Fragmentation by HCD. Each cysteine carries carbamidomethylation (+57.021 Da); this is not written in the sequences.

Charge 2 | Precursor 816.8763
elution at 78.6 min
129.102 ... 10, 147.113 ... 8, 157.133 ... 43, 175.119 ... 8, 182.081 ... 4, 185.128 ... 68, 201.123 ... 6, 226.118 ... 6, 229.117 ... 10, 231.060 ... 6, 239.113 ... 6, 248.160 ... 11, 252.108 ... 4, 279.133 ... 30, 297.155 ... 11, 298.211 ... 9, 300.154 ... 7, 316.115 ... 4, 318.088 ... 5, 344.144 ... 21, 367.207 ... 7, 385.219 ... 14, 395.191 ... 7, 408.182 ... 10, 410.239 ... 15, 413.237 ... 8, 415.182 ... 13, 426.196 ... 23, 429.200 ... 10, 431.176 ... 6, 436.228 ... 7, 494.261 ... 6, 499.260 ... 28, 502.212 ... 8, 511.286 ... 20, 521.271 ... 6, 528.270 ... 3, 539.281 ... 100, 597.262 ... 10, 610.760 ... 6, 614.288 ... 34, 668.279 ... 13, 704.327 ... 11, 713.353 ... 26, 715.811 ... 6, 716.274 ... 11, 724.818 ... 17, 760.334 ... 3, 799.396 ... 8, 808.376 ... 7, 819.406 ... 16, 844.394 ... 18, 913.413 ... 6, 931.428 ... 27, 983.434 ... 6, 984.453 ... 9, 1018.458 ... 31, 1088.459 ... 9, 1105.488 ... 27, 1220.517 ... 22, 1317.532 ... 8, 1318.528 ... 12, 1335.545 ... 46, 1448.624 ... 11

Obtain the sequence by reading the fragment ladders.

With a charge of 2+, the precursor at m/z 816.8763 amounts to 1631.738 Da as a neutral molecule.

y series | from C-terminus | start H2O + H+ (19.018):
y1 147.113: +128.095 = K
y2 248.160: +101.047 = T
y3 385.219: +137.059 = H
y4 499.260: +114.041 = N
y5 614.288: +115.028 = D
y6 713.353: +99.065 = V
y7 844.394: +131.041 = M
y8 931.428: +87.034 = S
y9 1018.458: +87.030 = S
y10 1105.488: +87.030 = S
y11 1220.517: +115.029 = D
y12 1335.545: +115.028 = D
y13 1448.624: +113.079 = L/I
Difference between MH+ and the last y ion: 184.12 = tentatively A + L/I, order unknown

b series, N-terminal end first, starting from the mass of a proton (1.007):
b2 185.128: +184.121 = tentatively A + L/I, order unknown
b3 298.211: +113.083 = L/I
b4 413.237: +115.026 = D
b5 528.270: +115.033 = D

The steps fix [184.121 Da]LDDSSSMVDNHTK, where a mass stands for residues that they leave open. Each L may be isoleucine.

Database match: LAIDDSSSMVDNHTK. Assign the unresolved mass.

The gap of 184.121 is LA, calculated 184.121.
Calculated mass 1631.746 Da; observed 1631.738 Da.

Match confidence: high, 99%
Fragment assignments:
147.113,y1
248.160,y2
385.219,y3
499.260,y4
614.288,y5
713.353,y6
844.394,y7
931.428,y8
1018.458,y9
1105.488,y10
1220.517,y11
610.760,y11++
1335.545,y12
668.279,y12++
1448.624,y13
724.818,y13++
760.334,y14++
185.128,b2
298.211,b3
413.237,b4
528.270,b5
129.102,y1-H2O
367.207,y3-H2O
597.262,y5-NH3
913.413,y8-H2O
1088.459,y10-NH3
1317.532,y12-H2O
1318.528,y12-NH3
715.811,y13-H2O++
157.133,a2
201.123,int ID-CO
229.117,int ID
231.060,int DD
239.113,int HT
252.108,int NH
300.154,int AID
344.144,int IDD
415.182,int AIDD
431.176,int IDDS